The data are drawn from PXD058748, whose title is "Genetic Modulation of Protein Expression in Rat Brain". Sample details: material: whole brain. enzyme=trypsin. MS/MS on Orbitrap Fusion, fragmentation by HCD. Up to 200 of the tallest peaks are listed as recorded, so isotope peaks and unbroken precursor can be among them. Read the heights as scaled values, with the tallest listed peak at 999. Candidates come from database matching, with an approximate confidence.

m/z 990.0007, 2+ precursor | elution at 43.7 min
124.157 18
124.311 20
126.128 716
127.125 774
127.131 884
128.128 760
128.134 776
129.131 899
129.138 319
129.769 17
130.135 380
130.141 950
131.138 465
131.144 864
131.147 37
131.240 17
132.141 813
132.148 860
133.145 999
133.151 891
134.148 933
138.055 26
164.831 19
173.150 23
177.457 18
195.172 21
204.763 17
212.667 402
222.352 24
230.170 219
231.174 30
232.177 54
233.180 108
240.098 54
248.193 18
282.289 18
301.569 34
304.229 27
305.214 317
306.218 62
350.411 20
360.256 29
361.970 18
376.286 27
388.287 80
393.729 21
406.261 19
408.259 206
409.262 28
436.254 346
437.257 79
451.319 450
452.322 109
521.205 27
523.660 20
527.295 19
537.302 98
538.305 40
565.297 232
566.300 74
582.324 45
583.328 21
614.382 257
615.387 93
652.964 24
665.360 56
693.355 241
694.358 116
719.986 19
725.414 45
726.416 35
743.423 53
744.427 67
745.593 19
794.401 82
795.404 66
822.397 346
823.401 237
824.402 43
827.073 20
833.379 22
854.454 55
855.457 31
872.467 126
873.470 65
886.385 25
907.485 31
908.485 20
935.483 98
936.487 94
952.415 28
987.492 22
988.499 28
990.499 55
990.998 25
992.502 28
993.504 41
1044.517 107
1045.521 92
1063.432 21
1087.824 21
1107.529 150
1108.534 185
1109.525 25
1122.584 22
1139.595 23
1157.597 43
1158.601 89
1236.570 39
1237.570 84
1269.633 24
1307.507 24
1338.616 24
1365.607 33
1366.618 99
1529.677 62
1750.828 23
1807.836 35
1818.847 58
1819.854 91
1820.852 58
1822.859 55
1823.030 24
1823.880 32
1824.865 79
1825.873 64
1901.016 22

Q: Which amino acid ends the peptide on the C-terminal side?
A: Lysine, i.e. K.

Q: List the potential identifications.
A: {"[TMTpro]-MEQELGDEEYK[TMTpro]": "almost certain, 99%"}

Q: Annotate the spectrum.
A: [(133.145, "tag reporter"), (130.141, "tag reporter"), (134.148, "tag reporter"), (129.131, "tag reporter"), (133.151, "tag reporter"), (127.131, "tag reporter"), (131.144, "tag reporter"), (132.148, "tag reporter"), (132.141, "tag reporter"), (128.134, "tag reporter"), (127.125, "tag reporter"), (128.128, "tag reporter"), (126.128, "tag reporter"), (131.138, "tag reporter"), (451.319, "y1"), (130.135, "tag reporter"), (436.254, "b1"), (822.397, "b4"), (129.138, "tag reporter"), (305.214, "intact tag"), (614.382, "y2"), (693.355, "b3"), (823.401, "b4 M+1"), (565.297, "b2"), (408.259, "a1"), (1108.534, "b7 M+1"), (1107.529, "b7"), (872.467, "y4"), (694.358, "b3 M+1"), (452.322, "y1 M+1"), (1044.517, "y6"), (537.302, "a2"), (935.483, "b5"), (936.487, "b5 M+1"), (615.387, "y2 M+1"), (1045.521, "y6 M+1"), (794.401, "a4"), (437.257, "b1 M+1"), (566.300, "b2 M+1"), (795.404, "a4 M+1"), (873.470, "y4 M+1"), (306.218, "intact tag M+1"), (665.360, "a3"), (854.454, "y4-H2O"), (743.423, "y3"), (725.414, "y3-H2O"), (1157.597, "y7"), (824.402, "b4 M+2"), (538.305, "a2 M+1"), (1236.570, "b8"), (131.147, "tag reporter"), (726.416, "y3-H2O M+1"), (1365.607, "b9"), (855.457, "y4-H2O M+1"), (907.485, "a5"), (992.502, "b6"), (409.262, "a1 M+1"), (1139.595, "y7-H2O"), (987.492, "y5"), (908.485, "a5 M+1")]

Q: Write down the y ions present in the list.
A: y1, y2, y3, y4, y5, y6 and y7.

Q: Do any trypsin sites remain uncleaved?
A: Zero missed sites.